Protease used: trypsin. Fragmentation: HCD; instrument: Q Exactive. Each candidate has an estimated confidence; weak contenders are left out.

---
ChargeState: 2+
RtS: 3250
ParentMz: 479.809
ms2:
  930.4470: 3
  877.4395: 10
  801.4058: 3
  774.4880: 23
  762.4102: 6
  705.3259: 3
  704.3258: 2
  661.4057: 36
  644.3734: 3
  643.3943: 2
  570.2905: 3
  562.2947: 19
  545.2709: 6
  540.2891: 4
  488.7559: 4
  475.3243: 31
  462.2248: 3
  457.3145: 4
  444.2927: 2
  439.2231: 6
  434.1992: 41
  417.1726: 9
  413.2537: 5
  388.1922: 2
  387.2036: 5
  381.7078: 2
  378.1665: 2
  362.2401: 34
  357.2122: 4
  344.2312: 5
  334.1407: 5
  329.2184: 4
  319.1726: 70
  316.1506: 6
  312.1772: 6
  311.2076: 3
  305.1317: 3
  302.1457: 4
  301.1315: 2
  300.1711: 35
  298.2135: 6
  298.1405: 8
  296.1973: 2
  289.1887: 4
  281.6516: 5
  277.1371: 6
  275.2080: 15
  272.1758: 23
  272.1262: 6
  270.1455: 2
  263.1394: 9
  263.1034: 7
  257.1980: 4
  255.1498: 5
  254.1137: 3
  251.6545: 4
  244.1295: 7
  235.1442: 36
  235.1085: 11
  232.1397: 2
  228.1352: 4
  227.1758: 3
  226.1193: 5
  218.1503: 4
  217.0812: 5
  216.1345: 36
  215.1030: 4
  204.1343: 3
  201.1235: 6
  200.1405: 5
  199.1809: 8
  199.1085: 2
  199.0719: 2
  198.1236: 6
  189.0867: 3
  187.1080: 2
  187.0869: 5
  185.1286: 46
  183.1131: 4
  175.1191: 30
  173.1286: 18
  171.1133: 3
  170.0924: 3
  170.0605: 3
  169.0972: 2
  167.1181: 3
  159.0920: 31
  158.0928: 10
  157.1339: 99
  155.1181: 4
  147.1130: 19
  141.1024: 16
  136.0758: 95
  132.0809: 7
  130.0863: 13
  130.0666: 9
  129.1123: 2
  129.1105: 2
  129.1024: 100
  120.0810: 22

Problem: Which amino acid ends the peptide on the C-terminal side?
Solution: Lysine, i.e. K.

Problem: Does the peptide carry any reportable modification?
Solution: No.

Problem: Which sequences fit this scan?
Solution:
1. ALLWLSKK | 99%

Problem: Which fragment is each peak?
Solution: 129.1024 [y1-H2O] | 157.1339 [a2] | 185.1286 [b2] | 661.4057 [y5] | 362.2401 [y3] | 159.0920 [imm W] | 475.3243 [y4] | 774.4880 [y6] | 147.1130 [y1] | 275.2080 [y2] | 130.0863 [y1-NH3] | 298.2135 [b3] | 413.2537 [int(LLW)] | 344.2312 [y3-H2O] | 387.2036 [int(WLS)] | 257.1980 [y2-H2O] | 329.2184 [int(LSK)] | 457.3145 [y4-H2O] | 644.3734 [y5-NH3] | 311.2076 [int(LSK-H2O)] | 167.1181 [b2-H2O] | 643.3943 [y5-H2O] | 444.2927 [y7²⁺]

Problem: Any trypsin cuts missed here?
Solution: Yes, 1: after K7.

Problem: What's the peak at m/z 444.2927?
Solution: The peak at m/z 444.2927 belongs to y7²⁺, i.e. the last 7 residues (LLWLSKK), charge 2+.

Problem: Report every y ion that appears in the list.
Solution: y1, y2, y3, y4, y5, y6 and y7.

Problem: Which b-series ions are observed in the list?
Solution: b2 and b3.